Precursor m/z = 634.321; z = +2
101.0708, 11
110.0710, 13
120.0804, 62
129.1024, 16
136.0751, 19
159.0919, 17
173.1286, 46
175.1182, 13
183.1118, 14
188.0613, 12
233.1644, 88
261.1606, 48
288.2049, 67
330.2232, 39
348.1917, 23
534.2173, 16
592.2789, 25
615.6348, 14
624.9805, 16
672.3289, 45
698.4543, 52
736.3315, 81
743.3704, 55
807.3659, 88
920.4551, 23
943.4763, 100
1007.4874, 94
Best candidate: IFSLAGEM(+15.99)DIR - 99%
PTMs: oxidation on M8
Elemental formula: C55H90N14O18S
Calculated mass: 1266.6278 Da
Protein match: Alpha-2-macroglobulin-like protein 1 (A2ML1, A8K2U0)
Position in protein: 1143-1153
Species: Homo sapiens
Precursor neutral mass: 1266.627 Da
Peptide ends: one end was not made by the enzyme
Order taken from the database: I1-F2, G6-D9
Peak assignments:
m/z 175.1182: y1
m/z 288.2049: y2
m/z 736.3315: y6
m/z 807.3659: y7
m/z 920.4551: y8
m/z 1007.4874: y9
m/z 261.1606: b2
m/z 348.1917: b3
m/z 672.3289: y6-CH4SO
m/z 743.3704: y7-CH4SO
m/z 233.1644: a2
m/z 120.0804: Imm-F

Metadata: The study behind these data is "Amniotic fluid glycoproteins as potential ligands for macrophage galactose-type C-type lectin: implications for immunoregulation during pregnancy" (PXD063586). Species: Homo sapiens. Conditions of this sample: material: amniotic fluid. The protein sample was treated with trypsin for digestion. Tandem mass spectra were obtained on Orbitrap Exploris 480.